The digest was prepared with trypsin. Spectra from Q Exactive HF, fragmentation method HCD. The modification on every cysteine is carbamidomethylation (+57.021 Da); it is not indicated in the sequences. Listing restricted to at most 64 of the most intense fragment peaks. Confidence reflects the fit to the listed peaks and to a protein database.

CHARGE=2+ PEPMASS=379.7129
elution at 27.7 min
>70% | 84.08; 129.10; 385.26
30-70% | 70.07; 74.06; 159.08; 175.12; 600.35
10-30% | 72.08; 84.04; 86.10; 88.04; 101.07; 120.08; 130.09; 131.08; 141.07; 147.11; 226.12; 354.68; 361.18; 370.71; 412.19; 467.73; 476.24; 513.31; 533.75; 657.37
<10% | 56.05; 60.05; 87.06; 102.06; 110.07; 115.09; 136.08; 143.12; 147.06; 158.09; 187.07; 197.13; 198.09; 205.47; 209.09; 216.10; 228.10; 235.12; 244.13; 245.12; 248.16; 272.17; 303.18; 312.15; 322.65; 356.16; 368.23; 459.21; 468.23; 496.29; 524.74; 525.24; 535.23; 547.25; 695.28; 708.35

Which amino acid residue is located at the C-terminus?
Arginine (R)

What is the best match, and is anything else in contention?
1. TGSQPLR | very high

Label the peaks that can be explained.
60.05,imm. S
70.07,imm. P
74.06,a1
84.04,imm. Q-NH3
86.10,imm. L/I
101.07,imm. Q
131.08,a2
141.07,b2-H2O
158.09,y1-NH3
159.08,b2
175.12,y1
198.09,internal SQ-H2O
216.10,internal SQ
226.12,internal QP
228.10,b3-H2O
356.16,b4-H2O
368.23,y3-NH3
370.71,prec-H2O++
385.26,y3
496.29,y4-NH3
513.31,y4
600.35,y5
657.37,y6